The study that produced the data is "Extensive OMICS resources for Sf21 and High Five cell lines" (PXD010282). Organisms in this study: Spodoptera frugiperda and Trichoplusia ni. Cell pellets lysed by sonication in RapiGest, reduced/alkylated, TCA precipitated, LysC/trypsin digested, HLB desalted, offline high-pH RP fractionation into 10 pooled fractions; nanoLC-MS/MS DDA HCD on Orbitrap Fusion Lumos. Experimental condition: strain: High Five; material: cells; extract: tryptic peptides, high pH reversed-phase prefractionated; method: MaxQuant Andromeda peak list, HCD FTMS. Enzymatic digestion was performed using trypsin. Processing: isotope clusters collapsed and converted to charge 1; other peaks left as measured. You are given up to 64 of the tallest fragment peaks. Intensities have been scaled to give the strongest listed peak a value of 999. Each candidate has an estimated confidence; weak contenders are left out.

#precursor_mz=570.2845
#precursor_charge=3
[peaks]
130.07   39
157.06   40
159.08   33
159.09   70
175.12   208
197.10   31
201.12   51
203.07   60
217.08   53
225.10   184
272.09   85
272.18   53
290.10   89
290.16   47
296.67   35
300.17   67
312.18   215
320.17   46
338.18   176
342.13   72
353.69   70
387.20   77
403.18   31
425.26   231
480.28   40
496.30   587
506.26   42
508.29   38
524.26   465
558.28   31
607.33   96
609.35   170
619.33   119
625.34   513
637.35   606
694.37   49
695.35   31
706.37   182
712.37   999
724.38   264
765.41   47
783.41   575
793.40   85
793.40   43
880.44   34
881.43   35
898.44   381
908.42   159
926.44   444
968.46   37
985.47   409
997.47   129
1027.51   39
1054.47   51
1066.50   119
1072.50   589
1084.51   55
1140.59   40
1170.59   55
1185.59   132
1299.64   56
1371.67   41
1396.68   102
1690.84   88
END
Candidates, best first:
* HSIWLSSDASEAIHR: very strong
Molecular formula: C74H113N23O24
Calculated mass: 1707.8329 Da
Precursor error: -0.7 ppm
Share of listed intensity explained: 90%
Bond coverage: 13 of 14
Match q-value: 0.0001
Source protein: Xaa-Pro aminopeptidase ApepP isoform X1 (LOC113508972, A0A7E5X445)
Residues: 328-342
Protein's organism: Trichoplusia ni
Measured neutral mass: 1707.832 Da
Stretches of unproven order: H1-S2
Identified fragments: 175.12 [y1 +R], 312.18 [y2 +H], 425.26 [y3 +I], 496.30 [y4 +A], 625.34 [y5 +E], 712.37 [y6 +S], 783.41 [y7 +A], 898.44 [y8 +D], 985.47 [y9 +S], 1072.50 [y10 +S], 1185.59 [y11 +L], 1371.67 [y12 +W], 225.10 [b2 +HS], 338.18 [b3 +I], 524.26 [b4 +W], 637.35 [b5 +L], 724.38 [b6 +S], 926.44 [b8 +SD], 997.47 [b9 +A], 1084.51 [b10 +S], 607.33 [y5-H2O], 694.37 [y6-H2O], 695.35 [y6-NH3], 320.17 [b3-H2O], 506.26 [b4-H2O], 619.33 [b5-H2O], 706.37 [b6-H2O], 353.69 [b6-H2O²⁺], 793.40 [b7-H2O], 908.42 [b8-H2O], 1066.50 [b10-H2O], 197.10 [a2], 609.35 [a5], 159.08 [internal-AS], 201.12 [internal-SI], 203.07 [internal-SD], 217.08 [internal-SE], 272.09 [internal-SSD-H2O], 272.18 [internal-IW-CO], 290.10 [internal-SSD], 300.17 [internal-IW], 387.20 [internal-SIW], 403.18 [internal-LSSD], 159.09 [W immonium]